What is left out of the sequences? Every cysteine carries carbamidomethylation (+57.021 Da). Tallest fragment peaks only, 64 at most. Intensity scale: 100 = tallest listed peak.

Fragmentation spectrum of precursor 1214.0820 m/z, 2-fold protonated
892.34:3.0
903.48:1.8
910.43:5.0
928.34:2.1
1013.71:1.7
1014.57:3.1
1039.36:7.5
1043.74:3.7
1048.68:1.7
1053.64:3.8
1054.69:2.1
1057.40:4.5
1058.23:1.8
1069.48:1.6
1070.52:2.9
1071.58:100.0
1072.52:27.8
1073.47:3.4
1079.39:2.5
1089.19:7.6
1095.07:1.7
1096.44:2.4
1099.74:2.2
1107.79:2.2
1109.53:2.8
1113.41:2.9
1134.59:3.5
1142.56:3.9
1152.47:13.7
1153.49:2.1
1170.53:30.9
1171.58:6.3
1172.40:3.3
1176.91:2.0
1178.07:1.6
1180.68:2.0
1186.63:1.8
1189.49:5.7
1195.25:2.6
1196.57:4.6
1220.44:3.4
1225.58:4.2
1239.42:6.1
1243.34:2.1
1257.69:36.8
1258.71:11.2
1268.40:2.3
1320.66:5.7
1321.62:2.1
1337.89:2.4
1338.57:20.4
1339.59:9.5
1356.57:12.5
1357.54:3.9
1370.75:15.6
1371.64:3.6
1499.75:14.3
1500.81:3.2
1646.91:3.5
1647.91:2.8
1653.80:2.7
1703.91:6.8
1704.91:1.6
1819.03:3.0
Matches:
- TGYTGEDGFEISVPAENALDLTK | 0.99
PTMs: none
Cleavages seen: 9 of 22
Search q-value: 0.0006
Species: Ceratopteris richardii
Precursor neutral mass: 2426.149 Da
Order not fixed by the main ion series: T1-E6, S12-V13, P14-A15, N17-K23
Marked peaks:
y8 903.48
y10 1071.58
y12 1257.69
y13 1370.75
y14 1499.75
y15 1646.91
y16 1703.91
y17 1819.03
b9 928.34
b10 1057.40
b13 1356.57
b16 1653.80
b9-18 910.43
b10-18 1039.36
b11-18 1152.47
b13-18 1338.57
b11 or y11 1170.53
b10 iso1 1058.23
y10 iso1 1072.52
b11-18 iso1 1153.49
y12 iso1 1258.71
b13-18 iso1 1339.59
b13 iso1 1357.54
y13 iso1 1371.64
y14 iso1 1500.81
y15 iso1 1647.91
y16 iso1 1704.91

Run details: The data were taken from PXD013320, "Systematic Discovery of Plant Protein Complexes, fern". organism=Ceratopteris richardii. Protease used: trypsin. Mass spectrometer: Orbitrap Fusion. Expect fragment mass errors of up to 0.5 m/z.